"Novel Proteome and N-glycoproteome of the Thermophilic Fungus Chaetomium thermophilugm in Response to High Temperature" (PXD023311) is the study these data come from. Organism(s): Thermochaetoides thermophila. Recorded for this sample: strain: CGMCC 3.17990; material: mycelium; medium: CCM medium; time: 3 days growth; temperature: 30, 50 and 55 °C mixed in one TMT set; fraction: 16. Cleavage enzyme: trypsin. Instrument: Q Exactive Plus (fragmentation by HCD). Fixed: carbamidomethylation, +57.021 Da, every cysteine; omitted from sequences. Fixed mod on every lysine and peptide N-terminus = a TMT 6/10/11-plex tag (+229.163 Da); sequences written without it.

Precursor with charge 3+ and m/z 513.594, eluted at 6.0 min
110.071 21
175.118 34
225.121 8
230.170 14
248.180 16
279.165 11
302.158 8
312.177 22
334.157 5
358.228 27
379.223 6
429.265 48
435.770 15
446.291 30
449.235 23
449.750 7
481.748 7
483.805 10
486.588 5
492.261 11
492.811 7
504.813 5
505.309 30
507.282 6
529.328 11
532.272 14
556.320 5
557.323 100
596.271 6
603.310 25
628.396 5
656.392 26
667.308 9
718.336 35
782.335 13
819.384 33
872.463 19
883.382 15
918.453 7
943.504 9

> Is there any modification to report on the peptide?
Yes. Modification list: oxidation on M8.

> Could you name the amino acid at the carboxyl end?
R (arginine).

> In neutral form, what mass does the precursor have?
Computed: 1537.760 Da. Method: (m/z − 1.00728) × 3.

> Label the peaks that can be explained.
175.118 y1, 312.177 y2, 449.235 y3, 225.121 y3(2+), 596.271 y4, 667.308 y5, 334.157 y5(2+), 782.335 y6, 883.382 y7, 358.228 b1, 429.265 b2, 557.323 b3, 656.392 b4, 872.463 b6, 943.504 b7, 532.272 y4-CH4SO, 603.310 y5-CH4SO, 302.158 y5-CH4SO(2+), 718.336 y6-CH4SO, 819.384 y7-CH4SO, 918.453 y8-CH4SO, 529.328 a3, 628.396 a4, 492.261 precursor-CH4SO(3+), 110.071 immonium H, 230.170 cleaved tag

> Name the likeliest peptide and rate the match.
1) QAQVTDAM[Oxidation]HHR (confident)